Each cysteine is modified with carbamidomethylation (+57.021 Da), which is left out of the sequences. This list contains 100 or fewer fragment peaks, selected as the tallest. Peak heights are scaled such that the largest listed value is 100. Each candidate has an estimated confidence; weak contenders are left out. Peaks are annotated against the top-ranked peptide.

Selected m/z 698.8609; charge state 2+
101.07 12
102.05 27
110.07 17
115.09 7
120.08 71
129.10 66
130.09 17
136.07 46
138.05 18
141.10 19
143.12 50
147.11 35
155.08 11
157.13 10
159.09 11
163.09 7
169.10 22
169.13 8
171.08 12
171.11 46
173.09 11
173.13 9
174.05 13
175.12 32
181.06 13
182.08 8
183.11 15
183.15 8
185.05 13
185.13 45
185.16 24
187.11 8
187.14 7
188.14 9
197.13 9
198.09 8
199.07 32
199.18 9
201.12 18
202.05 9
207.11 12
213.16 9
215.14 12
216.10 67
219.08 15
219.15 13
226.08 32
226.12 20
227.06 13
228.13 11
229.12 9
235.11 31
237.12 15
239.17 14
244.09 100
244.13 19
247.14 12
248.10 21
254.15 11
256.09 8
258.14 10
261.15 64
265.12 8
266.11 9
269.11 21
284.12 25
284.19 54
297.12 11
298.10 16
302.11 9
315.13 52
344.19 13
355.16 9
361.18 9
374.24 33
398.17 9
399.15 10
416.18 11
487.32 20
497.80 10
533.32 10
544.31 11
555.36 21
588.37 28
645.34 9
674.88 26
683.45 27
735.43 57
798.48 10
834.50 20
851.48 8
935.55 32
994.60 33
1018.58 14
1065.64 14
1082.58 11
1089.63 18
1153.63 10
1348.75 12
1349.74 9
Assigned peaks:
m/z 147.11: y1
m/z 261.15: y2
m/z 374.24: y3
m/z 487.32: y4
m/z 588.37: y5
m/z 735.43: y6
m/z 834.50: y7
m/z 935.55: y8
m/z 1082.58: y9
m/z 1153.63: y10
m/z 244.09: b2
m/z 315.13: b3
m/z 129.10: y1-H2O
m/z 130.09: y1-NH3
m/z 244.13: y2-NH3
m/z 1018.58: y9-CH4SO
m/z 1089.63: y10-CH4SO
m/z 226.08: b2-H2O
m/z 227.06: b2-NH3
m/z 297.12: b3-H2O
m/z 298.10: b3-NH3
m/z 398.17: b4-CH4SO
m/z 216.10: a2
m/z 102.05: Imm-E
m/z 120.08: Imm-F
Rank 1: NEAM[Oxidation]TVFTLLNK
Reliability: very strong, 99%
Modifications: oxidation on M4
Intensity explained: 41%
Backbone bonds with an ion: 10 of 11
Taxon: Phaeodactylum tricornutum

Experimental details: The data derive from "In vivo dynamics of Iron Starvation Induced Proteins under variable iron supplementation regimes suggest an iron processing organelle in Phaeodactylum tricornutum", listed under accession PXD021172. The sample comes from Phaeodactylum tricornutum. Sample conditions: material: cells. Cleavage enzyme: trypsin. Instrument: Q Exactive Plus.